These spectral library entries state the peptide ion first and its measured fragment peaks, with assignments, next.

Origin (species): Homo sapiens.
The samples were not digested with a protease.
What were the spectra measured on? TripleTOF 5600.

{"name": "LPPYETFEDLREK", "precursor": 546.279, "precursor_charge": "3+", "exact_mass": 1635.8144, "moz": [1636.853, 1426.717, 1523.721, 713.855, 1636.715, 847.379, 508.598, 873.411, 120.079, 508.581, 1166.586, 1249.659, 233.127, 1523.757, 508.573, 120.083, 660.369, 1091.462, 1037.536, 183.147, 211.144, 979.413, 136.078, 1329.617, 1635.982, 873.387, 261.125, 1329.639, 261.118, 1166.544, 381.227, 847.392, 789.418, 239.167, 233.132, 1166.566, 1037.550, 698.324, 944.448, 936.466], "rel": [1.00, 0.92, 0.54, 0.47, 0.19, 0.16, 0.14, 0.13, 0.13, 0.12, 0.12, 0.10, 0.10, 0.10, 0.10, 0.10, 0.09, 0.09, 0.09, 0.09, 0.09, 0.09, 0.09, 0.09, 0.09, 0.09, 0.08, 0.08, 0.08, 0.08, 0.07, 0.07, 0.07, 0.07, 0.07, 0.07, 0.06, 0.06, 0.06, 0.06], "ion": ["", "y11+", "y12+", "y11++", "", "", "", "", "immonium F", "y12+++", "", "", "int. PY-CO", "", "", "", "y5+", "", "y8+", "a2+", "b2+", "", "immonium Y", "", "", "", "int. PY", "y10+", "", "", "", "", "y6+", "", "", "y9+", "", "", "", "y7+"]}
Est. probability: 99%